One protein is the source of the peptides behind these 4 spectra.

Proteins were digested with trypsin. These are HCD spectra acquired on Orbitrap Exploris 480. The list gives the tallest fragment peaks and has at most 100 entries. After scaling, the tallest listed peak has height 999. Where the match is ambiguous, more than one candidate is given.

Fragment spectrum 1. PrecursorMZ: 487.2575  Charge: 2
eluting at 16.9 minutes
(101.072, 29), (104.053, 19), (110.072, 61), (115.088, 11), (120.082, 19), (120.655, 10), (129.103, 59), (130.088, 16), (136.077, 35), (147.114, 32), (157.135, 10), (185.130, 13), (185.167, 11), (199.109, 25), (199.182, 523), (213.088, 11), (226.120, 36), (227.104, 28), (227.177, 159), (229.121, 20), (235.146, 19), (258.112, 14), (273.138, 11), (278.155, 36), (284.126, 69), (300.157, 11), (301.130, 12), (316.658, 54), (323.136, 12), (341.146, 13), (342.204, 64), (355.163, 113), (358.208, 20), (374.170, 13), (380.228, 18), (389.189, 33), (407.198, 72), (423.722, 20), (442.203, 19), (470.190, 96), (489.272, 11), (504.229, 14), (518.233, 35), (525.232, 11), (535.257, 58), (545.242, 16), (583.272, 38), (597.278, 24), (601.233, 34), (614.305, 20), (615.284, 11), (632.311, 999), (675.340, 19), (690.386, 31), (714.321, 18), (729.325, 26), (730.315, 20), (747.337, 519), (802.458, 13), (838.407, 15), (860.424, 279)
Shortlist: {"ILDPQEMK": "99%"}
Peak identities: y1+ 147.114; y2+ 278.155; y3+ 407.198; y4+ 535.257; y5+ 632.311; y5++ 316.658; y6+ 747.337; y6++ 374.170; y7+ 860.424; b2+ 227.177; b3+ 342.204; y1-H2O+ 129.103; y1-NH3+ 130.088; y3-H2O+ 389.189; y4-NH3+ 518.233; y5-H2O+ 614.305; y5-NH3+ 615.284; y6-H2O+ 729.325; y6-NH3+ 730.315; a2+ 199.182; int DP 213.088; int PQ 226.120; int LD 229.121; int QE 258.112; int DPQ 341.146; int PQE 355.163; int DPQE 470.190; imm. Q 101.072; imm. M 104.053

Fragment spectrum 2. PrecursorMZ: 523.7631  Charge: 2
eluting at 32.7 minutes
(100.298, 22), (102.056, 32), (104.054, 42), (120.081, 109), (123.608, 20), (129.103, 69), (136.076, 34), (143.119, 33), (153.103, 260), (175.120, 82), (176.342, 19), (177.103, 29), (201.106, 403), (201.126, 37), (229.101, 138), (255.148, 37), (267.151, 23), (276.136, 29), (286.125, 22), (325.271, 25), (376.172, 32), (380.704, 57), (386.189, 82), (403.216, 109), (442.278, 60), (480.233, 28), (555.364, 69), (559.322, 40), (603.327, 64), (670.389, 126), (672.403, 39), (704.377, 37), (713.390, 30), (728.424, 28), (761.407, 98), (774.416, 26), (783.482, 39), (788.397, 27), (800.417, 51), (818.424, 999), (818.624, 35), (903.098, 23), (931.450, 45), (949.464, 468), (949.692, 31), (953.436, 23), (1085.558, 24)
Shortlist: {"PMGGTSIPMR": "99%"}
Peak identities: y1+ 175.120; y3+ 403.216; y5+ 603.327; y6+ 704.377; y7+ 761.407; y8+ 818.424; y9+ 949.464; b2+ 229.101; b3+ 286.125; y3-NH3+ 386.189; y8-H2O+ 800.417; y9-H2O+ 931.450; a2+ 201.106; int SI 201.126; imm. M 104.054

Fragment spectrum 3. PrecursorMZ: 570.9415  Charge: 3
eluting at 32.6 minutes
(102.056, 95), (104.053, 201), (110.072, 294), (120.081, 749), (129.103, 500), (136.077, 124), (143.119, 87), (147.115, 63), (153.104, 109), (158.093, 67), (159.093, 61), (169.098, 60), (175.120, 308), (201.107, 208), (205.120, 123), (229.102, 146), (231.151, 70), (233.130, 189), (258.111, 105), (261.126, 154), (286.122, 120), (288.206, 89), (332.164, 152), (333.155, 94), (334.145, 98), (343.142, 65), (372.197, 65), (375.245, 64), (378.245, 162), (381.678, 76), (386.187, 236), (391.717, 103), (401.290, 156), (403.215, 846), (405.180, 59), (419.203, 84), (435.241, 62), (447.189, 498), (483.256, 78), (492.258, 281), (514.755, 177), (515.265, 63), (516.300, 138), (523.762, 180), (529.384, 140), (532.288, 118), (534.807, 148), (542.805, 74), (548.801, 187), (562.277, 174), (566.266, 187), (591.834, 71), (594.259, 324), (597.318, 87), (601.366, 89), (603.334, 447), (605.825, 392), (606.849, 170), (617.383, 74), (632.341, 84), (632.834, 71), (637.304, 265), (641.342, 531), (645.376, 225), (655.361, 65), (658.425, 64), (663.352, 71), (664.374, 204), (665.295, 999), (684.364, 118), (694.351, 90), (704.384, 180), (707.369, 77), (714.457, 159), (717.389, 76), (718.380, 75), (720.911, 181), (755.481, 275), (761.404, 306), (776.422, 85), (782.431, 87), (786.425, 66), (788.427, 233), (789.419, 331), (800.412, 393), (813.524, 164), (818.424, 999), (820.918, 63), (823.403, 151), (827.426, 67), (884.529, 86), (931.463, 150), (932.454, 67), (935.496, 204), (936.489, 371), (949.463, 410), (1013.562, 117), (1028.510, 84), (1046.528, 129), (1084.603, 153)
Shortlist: {"PYADFAPMGGTSIPMR": "99%"}
Peak identities: y1+ 175.120; y3+ 403.215; y4+ 516.300; y5+ 603.334; y6+ 704.384; y7+ 761.404; y8+ 818.424; y9+ 949.463; y10+ 1046.528; y10++ 523.762; b2+ 261.126; b3+ 332.164; b4+ 447.189; b5+ 594.259; b6+ 665.295; y1-NH3+ 158.093; y3-NH3+ 386.187; y7-H2O++ 372.197; y8-H2O+ 800.412; y9-H2O+ 931.463; y10-H2O+ 1028.510; y10-H2O++ 514.755; a2+ 233.130; a5+ 566.266; a6+ 637.304; int AP 169.098; int PM-CO 201.107; int PM 229.102; int PMG 286.122; int ADFA 405.180; imm. M 104.053; imm. F 120.081; imm. Y 136.077

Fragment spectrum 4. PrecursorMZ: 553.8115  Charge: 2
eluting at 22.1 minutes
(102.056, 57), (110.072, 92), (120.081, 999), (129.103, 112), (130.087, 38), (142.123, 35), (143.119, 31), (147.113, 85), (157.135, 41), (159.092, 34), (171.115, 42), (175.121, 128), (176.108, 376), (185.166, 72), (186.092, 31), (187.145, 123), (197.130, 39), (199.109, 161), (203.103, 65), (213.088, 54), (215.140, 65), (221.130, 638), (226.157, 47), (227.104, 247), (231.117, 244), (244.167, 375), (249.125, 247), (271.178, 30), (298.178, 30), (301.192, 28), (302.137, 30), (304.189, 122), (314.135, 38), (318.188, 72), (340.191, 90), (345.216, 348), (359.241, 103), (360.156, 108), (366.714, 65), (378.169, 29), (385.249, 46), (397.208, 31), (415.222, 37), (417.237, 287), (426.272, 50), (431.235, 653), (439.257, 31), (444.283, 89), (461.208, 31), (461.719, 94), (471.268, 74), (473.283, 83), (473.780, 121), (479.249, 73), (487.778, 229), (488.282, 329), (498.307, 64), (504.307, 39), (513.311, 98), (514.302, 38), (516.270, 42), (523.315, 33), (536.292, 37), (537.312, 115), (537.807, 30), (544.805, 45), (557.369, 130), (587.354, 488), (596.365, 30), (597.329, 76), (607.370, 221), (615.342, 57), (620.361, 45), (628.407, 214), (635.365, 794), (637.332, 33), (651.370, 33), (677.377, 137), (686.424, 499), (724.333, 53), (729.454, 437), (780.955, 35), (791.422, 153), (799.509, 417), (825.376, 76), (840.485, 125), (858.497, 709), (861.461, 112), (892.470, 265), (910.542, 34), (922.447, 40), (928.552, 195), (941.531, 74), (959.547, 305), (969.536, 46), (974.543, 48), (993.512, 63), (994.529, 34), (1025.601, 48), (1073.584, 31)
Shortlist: {"FTETALVTPK": "99%"}
Peak identities: y1+ 147.113; y2+ 244.167; y3+ 345.216; y4+ 444.283; y5+ 557.369; y6+ 628.407; y7+ 729.454; y8+ 858.497; y9+ 959.547; b2+ 249.125; b3+ 378.169; y1-H2O+ 129.103; y1-NH3+ 130.087; y2-H2O+ 226.157; y4-H2O+ 426.272; y8-H2O+ 840.485; y9-H2O+ 941.531; y9-H2O++ 471.268; b2-H2O+ 231.117; b3-H2O+ 360.156; b4-H2O+ 461.208; a2+ 221.130; p-H2O++ 544.805; int VTP 298.178; int ETA 302.137; int TALV 385.249; int ETAL 415.222; imm. E 102.056; imm. F 120.081

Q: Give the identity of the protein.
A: Adenylyl-sulfate reductase subunit beta (aprB, A0A4P6HNY9, Solidesulfovibrio carbinolicus).

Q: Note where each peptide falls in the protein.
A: ILDPQEMK (31-38), PYADFAPMGGTSIPMR (66-81), PMGGTSIPMR (72-81), FTETALVTPK (130-139).

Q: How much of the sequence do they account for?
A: They account for 34 of the protein's 163 residues (21%).